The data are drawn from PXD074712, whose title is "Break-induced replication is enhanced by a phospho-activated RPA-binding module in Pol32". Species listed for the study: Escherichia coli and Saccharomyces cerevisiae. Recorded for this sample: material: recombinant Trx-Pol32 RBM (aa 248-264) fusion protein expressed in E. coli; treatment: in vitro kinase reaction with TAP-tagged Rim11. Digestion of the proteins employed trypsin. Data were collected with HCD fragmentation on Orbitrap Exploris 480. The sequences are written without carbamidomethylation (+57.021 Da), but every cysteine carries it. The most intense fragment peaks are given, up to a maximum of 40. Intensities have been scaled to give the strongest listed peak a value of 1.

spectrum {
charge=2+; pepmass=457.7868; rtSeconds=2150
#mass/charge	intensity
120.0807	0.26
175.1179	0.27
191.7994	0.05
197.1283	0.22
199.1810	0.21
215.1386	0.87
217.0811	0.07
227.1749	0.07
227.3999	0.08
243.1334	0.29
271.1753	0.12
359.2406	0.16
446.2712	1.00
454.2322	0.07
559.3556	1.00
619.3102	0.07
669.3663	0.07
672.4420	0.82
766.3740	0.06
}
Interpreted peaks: 175.1179 is y1 +R, 359.2406 is y3 +AL, 446.2712 is y4 +S, 559.3556 is y5 +I, 672.4420 is y6 +I, 243.1334 is b2 +EI, 271.1753 is y2-NH3, 215.1386 is a2, 199.1810 is internal II-CO, 227.1749 is internal II
Match: EIIISALR [confident, 99%]
PTMs: none; Formula: C41H75N11O12; Explained intensity: 83%; Bonds covered: 5 of 7; Stretches of unproven order: E1-I2, A6-L7